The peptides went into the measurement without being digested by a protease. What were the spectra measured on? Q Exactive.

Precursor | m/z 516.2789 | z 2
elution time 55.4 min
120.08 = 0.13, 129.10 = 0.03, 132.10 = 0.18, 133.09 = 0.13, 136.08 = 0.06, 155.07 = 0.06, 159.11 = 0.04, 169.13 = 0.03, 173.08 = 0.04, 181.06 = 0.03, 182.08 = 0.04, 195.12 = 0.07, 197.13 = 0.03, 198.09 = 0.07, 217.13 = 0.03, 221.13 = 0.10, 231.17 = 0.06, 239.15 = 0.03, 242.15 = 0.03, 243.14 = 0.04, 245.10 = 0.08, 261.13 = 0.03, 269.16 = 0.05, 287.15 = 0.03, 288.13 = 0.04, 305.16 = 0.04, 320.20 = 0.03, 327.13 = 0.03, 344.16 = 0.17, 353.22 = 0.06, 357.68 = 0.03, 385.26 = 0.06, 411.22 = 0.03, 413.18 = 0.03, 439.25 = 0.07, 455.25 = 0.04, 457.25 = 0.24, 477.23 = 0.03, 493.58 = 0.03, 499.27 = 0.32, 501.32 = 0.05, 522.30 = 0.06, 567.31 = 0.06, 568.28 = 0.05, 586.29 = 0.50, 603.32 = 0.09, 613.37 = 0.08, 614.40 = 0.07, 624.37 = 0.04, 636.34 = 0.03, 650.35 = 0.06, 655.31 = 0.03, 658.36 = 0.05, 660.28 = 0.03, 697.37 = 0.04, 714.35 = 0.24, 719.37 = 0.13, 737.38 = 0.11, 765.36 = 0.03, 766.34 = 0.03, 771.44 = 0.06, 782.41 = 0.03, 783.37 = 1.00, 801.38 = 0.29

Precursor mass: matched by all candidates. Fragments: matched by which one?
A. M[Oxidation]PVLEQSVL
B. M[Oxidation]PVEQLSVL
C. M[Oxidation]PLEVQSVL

A

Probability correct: 0.99
Fragment annotation: 132.10 is y1, 231.17 is y2, 245.10 is b2, 344.16 is b3, 457.25 is b4, 586.29 is b5, 714.35 is b6, 801.38 is b7, 522.30 is b5-CH4SO, 568.28 is b5-H2O, 650.35 is b6-CH4SO, 737.38 is b7-CH4SO, 783.37 is b7-H2O, 169.13 is int(PV-CO), 197.13 is int(PV), 243.14 is int(LE), 439.25 is int(PVLE), 567.31 is int(PVLEQ)